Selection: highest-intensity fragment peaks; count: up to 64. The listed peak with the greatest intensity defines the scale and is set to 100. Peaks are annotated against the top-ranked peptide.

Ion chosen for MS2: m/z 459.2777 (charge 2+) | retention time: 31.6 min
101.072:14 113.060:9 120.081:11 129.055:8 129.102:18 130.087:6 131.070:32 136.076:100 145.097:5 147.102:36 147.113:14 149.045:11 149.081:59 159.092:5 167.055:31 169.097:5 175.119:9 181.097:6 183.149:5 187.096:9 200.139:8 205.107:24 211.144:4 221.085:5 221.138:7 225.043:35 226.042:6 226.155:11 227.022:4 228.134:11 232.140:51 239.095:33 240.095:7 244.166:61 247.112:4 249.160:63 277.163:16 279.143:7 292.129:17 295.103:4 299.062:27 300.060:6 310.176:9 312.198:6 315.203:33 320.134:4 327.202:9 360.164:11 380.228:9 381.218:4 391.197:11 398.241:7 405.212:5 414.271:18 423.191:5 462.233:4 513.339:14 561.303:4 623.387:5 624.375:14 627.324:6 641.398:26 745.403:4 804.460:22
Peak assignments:
mz,ion
147.11,y1+ +K
244.17,y2+ +P
315.20,y3+ +A
414.27,y4+ +V
513.34,y5+ +V
641.40,y6+ +Q
804.46,y7+ +Y
405.21,b3+ +IYQ
129.10,y1-H2O+
130.09,y1-NH3+
226.16,y2-H2O+
624.38,y6-NH3+
249.16,a2+
327.20,internal QVV
391.20,internal YQV
398.24,internal QVVA
101.07,imm. Q
136.08,imm. Y
Candidate peptides:
1. IYQVVAPK (near certain)
Mods: none
Calculated monoisotopic mass: 916.5382 Da
Error: +2.9 ppm
Intensity explained: 43%
Backbone bonds with an ion: 7 of 7
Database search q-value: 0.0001
Order taken from the database: none

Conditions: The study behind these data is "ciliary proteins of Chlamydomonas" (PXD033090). The sample analysed here came from Chlamydomonas reinhardtii. Experimental condition: strain: 21gr (CC-1690, mt+); genotype: wild type; material: cilia. Proteins were subjected to digestion with trypsin. The instrument in this experiment was Q Exactive HF; ions were fragmented by HCD.